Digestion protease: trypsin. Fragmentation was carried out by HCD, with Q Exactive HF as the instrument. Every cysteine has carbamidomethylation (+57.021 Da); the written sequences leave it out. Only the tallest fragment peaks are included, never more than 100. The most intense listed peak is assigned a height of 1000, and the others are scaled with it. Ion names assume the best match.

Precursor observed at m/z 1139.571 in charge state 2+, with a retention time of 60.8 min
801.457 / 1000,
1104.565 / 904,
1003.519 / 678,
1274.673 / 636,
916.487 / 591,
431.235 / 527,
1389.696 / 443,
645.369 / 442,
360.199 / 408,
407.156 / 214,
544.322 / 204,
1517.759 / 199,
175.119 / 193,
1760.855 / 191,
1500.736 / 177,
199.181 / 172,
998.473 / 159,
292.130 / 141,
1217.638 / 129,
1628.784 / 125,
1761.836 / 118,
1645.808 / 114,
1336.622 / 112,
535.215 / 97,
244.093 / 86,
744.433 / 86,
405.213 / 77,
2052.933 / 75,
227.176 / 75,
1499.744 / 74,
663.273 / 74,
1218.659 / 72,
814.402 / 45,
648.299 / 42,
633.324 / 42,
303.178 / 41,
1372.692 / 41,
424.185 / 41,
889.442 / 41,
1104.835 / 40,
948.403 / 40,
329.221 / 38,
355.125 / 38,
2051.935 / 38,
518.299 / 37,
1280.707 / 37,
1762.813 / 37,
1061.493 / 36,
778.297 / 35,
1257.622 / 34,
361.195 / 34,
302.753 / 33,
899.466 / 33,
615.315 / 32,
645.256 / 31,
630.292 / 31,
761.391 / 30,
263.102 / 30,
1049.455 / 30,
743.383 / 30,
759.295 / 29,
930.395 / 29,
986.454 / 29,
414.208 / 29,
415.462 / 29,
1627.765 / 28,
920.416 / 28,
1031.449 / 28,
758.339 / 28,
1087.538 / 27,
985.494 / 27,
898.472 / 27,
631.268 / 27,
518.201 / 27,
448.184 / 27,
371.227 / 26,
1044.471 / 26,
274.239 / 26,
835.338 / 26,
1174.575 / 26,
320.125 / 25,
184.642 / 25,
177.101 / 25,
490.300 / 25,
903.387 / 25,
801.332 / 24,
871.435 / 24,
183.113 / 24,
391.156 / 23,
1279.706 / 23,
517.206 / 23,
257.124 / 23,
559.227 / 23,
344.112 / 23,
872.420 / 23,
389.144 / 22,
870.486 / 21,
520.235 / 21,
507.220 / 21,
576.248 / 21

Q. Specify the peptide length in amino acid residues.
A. The peptide has 22 residues.

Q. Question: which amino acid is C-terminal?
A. The residue is arginine (R).

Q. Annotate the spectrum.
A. y1 (175.119), a2 (199.181), b2 (227.176), int. DQ (244.093), int. QQ (257.124), int. FD (263.102), int. SGF (292.130), y2 (303.178), int. GFD (320.125), y3 (360.199), b4 (371.227), int. ISGF (405.213), int. SGFD (407.156), y4-NH3 (414.208), y4 (431.235), int. GFDQ (448.184), a5 (490.300), b5 (518.299), y5 (544.322), b6-H2O (615.315), b6 (633.324), y6 (645.369), y7 (744.433), b7 (761.391), y8 (801.457), y16-H2O 2+ (814.402), b8-H2O (871.435), b8-NH3 (872.420), b8 (889.442), y9-H2O (898.472), y9-NH3 (899.466), y9 (916.487), b9-H2O (986.454), y10 (1003.519), b10-NH3 (1044.471), b10 (1061.493), y11-NH3 (1087.538), y11 (1104.565), b11 (1174.575), y12 (1217.638), b12-H2O (1257.622), y13 (1274.673), y14 (1389.696), y15-H2O (1499.744), y15-NH3 (1500.736), y15 (1517.759), y16-NH3 (1628.784), y16 (1645.808), y17 (1760.855)

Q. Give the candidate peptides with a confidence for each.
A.
- LISGFDQQDGLTSN[Deamidated]GVTLAGQR | high, 99%